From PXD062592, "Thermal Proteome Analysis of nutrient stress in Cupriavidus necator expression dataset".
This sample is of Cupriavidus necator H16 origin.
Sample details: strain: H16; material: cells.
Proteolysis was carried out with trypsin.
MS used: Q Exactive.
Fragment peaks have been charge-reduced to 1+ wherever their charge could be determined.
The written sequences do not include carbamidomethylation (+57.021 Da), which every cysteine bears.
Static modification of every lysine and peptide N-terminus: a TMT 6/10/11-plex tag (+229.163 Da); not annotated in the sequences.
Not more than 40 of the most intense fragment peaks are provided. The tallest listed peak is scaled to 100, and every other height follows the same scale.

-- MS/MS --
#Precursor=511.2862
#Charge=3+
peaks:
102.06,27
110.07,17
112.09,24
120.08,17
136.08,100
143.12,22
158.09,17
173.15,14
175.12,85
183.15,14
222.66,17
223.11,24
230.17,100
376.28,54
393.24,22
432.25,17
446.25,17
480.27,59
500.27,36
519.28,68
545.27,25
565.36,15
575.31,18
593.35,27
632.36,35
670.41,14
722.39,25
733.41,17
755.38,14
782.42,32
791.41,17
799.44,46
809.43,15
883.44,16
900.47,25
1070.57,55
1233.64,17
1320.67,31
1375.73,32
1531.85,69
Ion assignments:
y1 +R 175.12
y3++ +LR 222.66
y6 +PEE 799.44
b2 +MA 432.25
b3 +S 519.28
b4 +L 632.36
b5 +T 733.41
y1-NH3 158.09
y6-NH3 782.42
parent 1531.85
Imm-E 102.06
Imm-R-NH3 112.09
tag ion 230.17
Peptide call: MASLTPEELRR (confidence 0.99)
PTMs: only the fixed ones
Molecular formula: C62[13C]4H115N18[15N]O20S
Precursor error: -1.5 ppm
Share of listed intensity explained: 43%
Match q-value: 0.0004
Precursor neutral mass: 1530.837 Da
Order not shown by the fragments: M1-A2, P6-E8, L9-R10